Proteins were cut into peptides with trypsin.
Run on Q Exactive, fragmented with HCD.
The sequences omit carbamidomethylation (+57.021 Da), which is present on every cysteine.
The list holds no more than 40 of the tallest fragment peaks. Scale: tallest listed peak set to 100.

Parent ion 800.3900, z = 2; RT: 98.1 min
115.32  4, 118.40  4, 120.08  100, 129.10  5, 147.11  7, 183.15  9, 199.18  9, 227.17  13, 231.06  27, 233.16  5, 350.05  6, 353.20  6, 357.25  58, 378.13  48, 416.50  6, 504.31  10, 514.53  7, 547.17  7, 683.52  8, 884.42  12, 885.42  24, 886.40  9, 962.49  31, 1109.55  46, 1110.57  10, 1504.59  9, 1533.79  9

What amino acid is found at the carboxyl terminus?
K = lysine.

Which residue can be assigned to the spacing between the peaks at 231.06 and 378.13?
The two peaks differ by 147.07; this matches phenylalanine (F), residue mass 147.07.

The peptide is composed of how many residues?
Residue count: 13.

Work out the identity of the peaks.
147.11 (y_1 +K), 357.25 (y_3 +PL), 504.31 (y_4 +F), 962.49 (y_8), 1109.55 (y_9 +F), 231.06 (b_2 +DD), 378.13 (b_3 +F), 129.10 (y_1-18), 120.08 (F immonium)

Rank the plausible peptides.
* DDFLFTNDQFPLK	secure, 99%